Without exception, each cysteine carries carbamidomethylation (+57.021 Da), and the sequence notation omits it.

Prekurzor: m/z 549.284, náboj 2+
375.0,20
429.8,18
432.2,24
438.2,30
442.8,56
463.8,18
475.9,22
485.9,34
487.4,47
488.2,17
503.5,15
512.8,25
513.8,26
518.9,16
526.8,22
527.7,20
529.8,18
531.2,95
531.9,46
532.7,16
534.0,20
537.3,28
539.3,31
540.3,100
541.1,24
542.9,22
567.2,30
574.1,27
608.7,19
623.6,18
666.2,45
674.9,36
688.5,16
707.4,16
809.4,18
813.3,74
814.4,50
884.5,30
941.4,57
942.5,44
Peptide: GVGAFVEFGSK (99%)
Explained intensity: 49%
Species: Ceratopteris richardii
Neutral mass: 1096.553 Da
Residues whose order the peaks leave open: G1-V2, F8-K11
What each peak is: 438.2 y4 | 567.2 y5 | 666.2 y6 | 813.3 y7 | 884.5 y8 | 442.8 y8++ | 941.4 y9 | 432.2 b5 | 531.2 b6 | 540.3 parent-H2O++ | 814.4 y7 13C | 942.5 y9 13C

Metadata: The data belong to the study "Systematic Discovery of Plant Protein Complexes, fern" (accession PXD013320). The biological source of the sample is Ceratopteris richardii. The sample: run type: fraction series; material: frond extract; extract: native extract, size exclusion chromatography. The proteins were cleaved with trypsin. Instrument | Orbitrap Fusion. The fragment scans are low resolution (about ±0.5 m/z).